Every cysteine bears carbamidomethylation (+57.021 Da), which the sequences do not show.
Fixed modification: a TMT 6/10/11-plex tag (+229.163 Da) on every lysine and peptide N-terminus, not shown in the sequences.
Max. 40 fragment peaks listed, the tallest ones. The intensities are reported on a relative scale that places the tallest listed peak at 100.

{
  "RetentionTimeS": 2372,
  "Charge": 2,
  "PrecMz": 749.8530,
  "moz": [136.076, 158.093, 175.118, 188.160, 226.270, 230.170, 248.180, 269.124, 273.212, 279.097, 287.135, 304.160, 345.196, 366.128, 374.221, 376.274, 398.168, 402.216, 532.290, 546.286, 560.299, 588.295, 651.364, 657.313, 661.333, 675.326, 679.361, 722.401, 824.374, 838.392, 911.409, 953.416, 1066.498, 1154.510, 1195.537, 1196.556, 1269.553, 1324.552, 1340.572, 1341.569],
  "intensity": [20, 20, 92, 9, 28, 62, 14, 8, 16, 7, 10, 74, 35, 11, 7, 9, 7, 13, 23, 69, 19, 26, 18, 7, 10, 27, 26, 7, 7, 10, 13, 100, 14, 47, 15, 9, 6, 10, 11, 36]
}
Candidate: N(+0.98)GWSYDIEER
Confidence: near certain, 99%
Mods: deamidation on N1 | Formula: C63[13C]4H96N15[15N]O23 | Monoisotopic mass: 1497.6939 Da | Mass error: -1.6 ppm | Intensity explained: 74% | Backbone bonds with an ion: 9 of 9 | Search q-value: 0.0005 | Taxon: Homo sapiens | Neutral mass: 1497.691 Da | Order taken from the database: none
Assigned peaks: 136.076 -> Imm-Y, 158.093 -> y1-NH3, 175.118 -> y1, 230.170 -> cleaved tag, 279.097 -> int(YD), 287.135 -> y2-NH3, 304.160 -> y2, 345.196 -> b1, 366.128 -> int(SYD), 374.221 -> a2, 402.216 -> b2, 546.286 -> y4, 560.299 -> a3, 588.295 -> b3, 657.313 -> b4-H2O, 675.326 -> b4, 824.374 -> y6, 838.392 -> b5, 911.409 -> y7, 953.416 -> b6, 1066.498 -> b7, 1154.510 -> y9, 1195.537 -> b8

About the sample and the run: Sampled organism(s): Homo sapiens. Proteins were subjected to digestion with trypsin. The instrument was Orbitrap Fusion, and the fragmentation method was HCD.